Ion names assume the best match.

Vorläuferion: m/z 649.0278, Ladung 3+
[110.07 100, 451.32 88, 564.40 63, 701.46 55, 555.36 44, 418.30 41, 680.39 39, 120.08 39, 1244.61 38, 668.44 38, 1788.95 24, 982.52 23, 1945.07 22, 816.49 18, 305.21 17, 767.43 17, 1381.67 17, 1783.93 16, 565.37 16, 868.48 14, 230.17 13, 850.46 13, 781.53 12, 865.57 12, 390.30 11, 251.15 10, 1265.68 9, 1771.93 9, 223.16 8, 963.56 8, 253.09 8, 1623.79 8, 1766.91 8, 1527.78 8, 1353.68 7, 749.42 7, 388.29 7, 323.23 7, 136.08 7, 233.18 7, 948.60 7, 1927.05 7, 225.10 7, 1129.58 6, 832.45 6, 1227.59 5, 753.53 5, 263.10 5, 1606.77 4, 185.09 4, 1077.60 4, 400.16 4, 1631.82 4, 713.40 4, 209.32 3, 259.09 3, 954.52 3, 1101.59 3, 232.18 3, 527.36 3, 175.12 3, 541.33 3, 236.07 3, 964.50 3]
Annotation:
imm. H: 110.07
imm. F: 120.08
int(HL-CO): 223.16
int(DH-CO): 225.10
int(HL): 251.15
int(DH): 253.09
int(FD): 263.10
tag ion: 305.21
a1: 390.30
int(FDH): 400.16
b1: 418.30
y1: 451.32
y2: 564.40
b2: 565.37
b3: 680.39
y3: 701.46
b4-H2O: 749.42
b4: 767.43
y4: 816.49
b5-H2O: 850.46
b5: 868.48
a6: 954.52
y5: 963.56
b6-H2O: 964.50
b6: 982.52
y6: 1077.60
a7: 1101.59
b7: 1129.58
b8-NH3: 1227.59
b8: 1244.61
y8: 1265.68
a9: 1353.68
b9: 1381.67
y10: 1527.78
p: 1945.07
Top candidate: (+304.21)-LFDSTNFDHLK(+304.21)
Reliability: 0.99
Modified residues: a TMTpro tag on the N-terminus and a TMTpro tag on K11; Elemental formula: C77[13C]14H139N17[15N]4O25; Calculated mass: 1944.0602 Da; Share of listed intensity explained: 73%; Protein match: Eukaryotic translation initiation factor 3 subunit I (EIF3I, A0A9F2WDI5); Location: 214-224; Observed mass: 1944.062 Da; Stretches of unproven order: none

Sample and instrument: Sample from Python bivittatus. Sample conditions: material: heart ventricle tissue; mixed: pooled feeding timepoints (TMT multiplex). Peptides were produced with trypsin as the protease. Instrument for these spectra: Q Exactive HF-X. Where isotope peaks gave a fragment's charge, it was converted to its singly charged m/z.